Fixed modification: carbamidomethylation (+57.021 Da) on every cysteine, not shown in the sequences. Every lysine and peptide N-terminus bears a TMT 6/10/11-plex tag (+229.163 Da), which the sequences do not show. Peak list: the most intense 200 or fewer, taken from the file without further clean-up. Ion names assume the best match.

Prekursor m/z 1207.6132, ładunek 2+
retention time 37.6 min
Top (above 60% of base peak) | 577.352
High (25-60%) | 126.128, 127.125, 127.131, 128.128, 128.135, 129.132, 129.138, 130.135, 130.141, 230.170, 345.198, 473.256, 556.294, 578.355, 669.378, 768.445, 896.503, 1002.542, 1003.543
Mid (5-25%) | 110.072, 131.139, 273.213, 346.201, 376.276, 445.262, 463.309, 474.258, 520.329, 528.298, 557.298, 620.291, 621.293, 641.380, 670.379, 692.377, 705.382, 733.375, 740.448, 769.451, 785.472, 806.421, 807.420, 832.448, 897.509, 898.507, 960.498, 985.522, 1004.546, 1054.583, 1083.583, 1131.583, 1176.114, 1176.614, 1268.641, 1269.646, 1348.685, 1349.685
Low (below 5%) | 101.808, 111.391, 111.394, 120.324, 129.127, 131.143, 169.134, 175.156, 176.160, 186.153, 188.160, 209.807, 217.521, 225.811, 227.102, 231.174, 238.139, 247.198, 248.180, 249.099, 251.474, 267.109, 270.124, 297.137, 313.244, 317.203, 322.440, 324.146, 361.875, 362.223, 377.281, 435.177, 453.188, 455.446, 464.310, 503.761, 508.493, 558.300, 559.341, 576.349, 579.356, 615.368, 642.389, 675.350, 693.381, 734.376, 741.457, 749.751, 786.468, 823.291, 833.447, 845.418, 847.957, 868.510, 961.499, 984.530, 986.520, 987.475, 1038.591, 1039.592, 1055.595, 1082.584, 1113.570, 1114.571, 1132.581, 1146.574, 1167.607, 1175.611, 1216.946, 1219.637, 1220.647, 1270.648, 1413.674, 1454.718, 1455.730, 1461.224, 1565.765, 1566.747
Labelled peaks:
376.276: y1
463.309: y2
520.329: y3
577.352: y4
692.377: y5
806.421: y6
1002.542: y8
1131.583: y9
1268.641: y10
1454.718: y11
345.198: b1
473.256: b2
620.291: b3
733.375: b4
832.448: b5
960.498: b6
1146.574: b7
559.341: y4-18
675.350: y5-17
984.530: y8-18
985.522: y8-17
1113.570: y9-18
1565.765: y12-17
556.294: b3-64
669.378: b4-64
768.445: b5-64
896.503: b6-64
1082.584: b7-64
1219.637: b8-64
1348.685: b9-64
317.203: a1
445.262: a2
705.382: a4
1175.611: parent-64^2
227.102: int EP
249.099: int HE-18
267.109: int HE
324.146: int WH
435.177: int WHE-18
453.188: int WHE
110.072: Imm-H
230.170: intact tag
126.128: tag reporter
127.125: tag reporter
127.131: tag reporter
128.128: tag reporter
128.135: tag reporter
129.127: tag reporter
129.132: tag reporter
129.138: tag reporter
130.135: tag reporter
130.141: tag reporter
131.139: tag reporter
131.143: tag reporter
231.174: intact tag isotope
346.201: b1 isotope
377.281: y1 isotope
464.310: y2 isotope
474.258: b2 isotope
557.298: b3-64 isotope
558.300: b3-64 2nd isotope
578.355: y4 isotope
579.356: y4 2nd isotope
621.293: b3 isotope
670.379: b4-64 isotope
693.381: y5 isotope
734.376: b4 isotope
769.451: b5-64 isotope
807.420: y6 isotope
833.447: b5 isotope
897.509: b6-64 isotope
898.507: b6-64 2nd isotope
961.499: b6 isotope
986.520: y8-17 isotope
1003.543: y8 isotope
1004.546: y8 2nd isotope
1114.571: y9-18 isotope
1132.581: y9 isotope
1220.647: b8-64 isotope
1269.646: y10 isotope
1270.648: y10 2nd isotope
1349.685: b9-64 isotope
1455.730: y11 isotope
Putative IDs: {"DQM(+15.99)LVQWHEPVNDGGSK": "99%"}
Modified residues: oxidation on M3; Theoretical neutral mass: 2413.2102 Da; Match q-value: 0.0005; From protein: Titin (Ttn, A2ASS6); Species: Mus musculus; Observed mass: 2413.212 Da

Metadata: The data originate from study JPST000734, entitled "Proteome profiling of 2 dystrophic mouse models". Sample species: Mus musculus. Sample details: strain: C57BL/6 background; material: tibialis anterior muscle; health: mixed: healthy and Duchenne muscular dystrophy models; multiplexed genotypes: wild type, mdx, mdx52 (3 mice each); fraction: IEF fraction 45. The proteins had been digested by trypsin. Measured on Q Exactive (HCD).